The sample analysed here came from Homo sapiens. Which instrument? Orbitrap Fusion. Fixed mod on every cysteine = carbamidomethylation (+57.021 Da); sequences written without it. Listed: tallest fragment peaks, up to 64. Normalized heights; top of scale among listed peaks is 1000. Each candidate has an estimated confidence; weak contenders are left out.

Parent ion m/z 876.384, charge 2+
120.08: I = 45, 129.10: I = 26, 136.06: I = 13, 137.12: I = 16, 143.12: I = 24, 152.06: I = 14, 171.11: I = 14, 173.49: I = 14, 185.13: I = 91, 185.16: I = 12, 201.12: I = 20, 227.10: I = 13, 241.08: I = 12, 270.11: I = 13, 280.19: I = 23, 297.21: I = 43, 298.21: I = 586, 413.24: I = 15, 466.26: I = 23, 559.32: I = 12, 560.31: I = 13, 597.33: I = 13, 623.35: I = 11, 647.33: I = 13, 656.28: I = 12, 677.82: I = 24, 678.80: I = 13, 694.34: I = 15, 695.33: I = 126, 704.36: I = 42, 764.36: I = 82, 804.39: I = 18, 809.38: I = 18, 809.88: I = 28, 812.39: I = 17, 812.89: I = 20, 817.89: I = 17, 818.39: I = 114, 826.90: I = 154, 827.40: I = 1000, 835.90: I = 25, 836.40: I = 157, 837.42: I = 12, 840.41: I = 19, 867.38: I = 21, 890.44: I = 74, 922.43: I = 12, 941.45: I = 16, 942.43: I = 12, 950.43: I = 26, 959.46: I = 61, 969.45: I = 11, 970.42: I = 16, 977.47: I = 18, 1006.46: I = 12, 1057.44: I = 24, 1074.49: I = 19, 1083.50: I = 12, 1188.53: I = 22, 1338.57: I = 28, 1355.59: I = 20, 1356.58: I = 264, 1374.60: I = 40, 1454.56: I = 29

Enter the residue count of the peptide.
A total of 14 residues.

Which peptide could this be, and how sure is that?
GLER[Label:13C(6)15N(4)]NDS[Phospho]WGSFDLR[Label:13C(6)15N(4)] (prob. 99%)

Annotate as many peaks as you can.
- Imm-F, 120.08
- a2, 143.12
- b2, 171.11
- y1, 185.13
- y2, 298.21
- y3, 413.24
- b4, 466.26
- y4, 560.31
- y5, 647.33
- y11-H3PO4(2+), 677.82
- b12-H3PO4(2+), 678.80
- b6, 695.33
- y6, 704.36
- b7-H3PO4, 764.36
- precursor-H3PO4(2+), 827.40
- precursor-H2O(2+), 867.38
- y7, 890.44
- b8-H3PO4, 950.43
- y8-H3PO4, 959.46
- y8, 1057.44
- y9-H3PO4, 1074.49
- y10-H3PO4, 1188.53
- b12-H3PO4, 1356.58
- b12, 1454.56